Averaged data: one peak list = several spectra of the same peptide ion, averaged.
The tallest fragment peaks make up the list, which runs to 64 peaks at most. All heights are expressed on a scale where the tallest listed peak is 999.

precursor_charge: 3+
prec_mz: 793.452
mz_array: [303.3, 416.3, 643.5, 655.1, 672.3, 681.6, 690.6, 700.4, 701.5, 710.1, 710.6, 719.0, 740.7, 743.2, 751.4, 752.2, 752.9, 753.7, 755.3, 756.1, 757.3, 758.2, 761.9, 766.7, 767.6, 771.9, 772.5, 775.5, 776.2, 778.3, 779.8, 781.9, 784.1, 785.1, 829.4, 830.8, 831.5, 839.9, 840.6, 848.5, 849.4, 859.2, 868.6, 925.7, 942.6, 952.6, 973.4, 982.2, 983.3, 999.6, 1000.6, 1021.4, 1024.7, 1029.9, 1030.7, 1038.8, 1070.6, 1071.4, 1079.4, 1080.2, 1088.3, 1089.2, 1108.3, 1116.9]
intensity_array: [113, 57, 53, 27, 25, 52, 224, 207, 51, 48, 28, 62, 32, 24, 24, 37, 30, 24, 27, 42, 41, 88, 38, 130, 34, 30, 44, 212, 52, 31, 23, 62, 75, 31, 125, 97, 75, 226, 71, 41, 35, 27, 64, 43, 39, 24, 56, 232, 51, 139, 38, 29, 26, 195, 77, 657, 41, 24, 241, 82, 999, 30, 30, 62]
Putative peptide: AITRPAQTILENAGLEGNLIVGK
Certainty: 0.99
Formula: C104H180N30O33
Intensity explained: 66%
Protein: Heat shock protein 60, mitochondrial (hsp60, Q09864)
Location: 478-500
Protein's organism: Schizosaccharomyces pombe
Order taken from the database: A1-I9, L10-N12, N18-L19, G22-K23
Interpreted peaks: 303.3 y3+, 416.3 y4+, 643.5 y6+, 690.6 b13++, 700.4 y7+, 701.5 y7+ isotope, 719.0 b14++, 766.7 b15-H2O++, 775.5 b15++, 829.4 y8+, 839.9 b16++, 868.6 b17++, 942.6 y9+, 952.6 b9+, 982.2 b19++, 999.6 y10+, 1000.6 y10+ isotope, 1038.8 b20++, 1070.6 y11+, 1071.4 y11+ isotope, 1079.4 b21-H2O++, 1088.3 b21++

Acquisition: Species: Schizosaccharomyces pombe. Precursors were fragmented using CID. Fragments were measured at unit resolution, so match them within 0.5 m/z.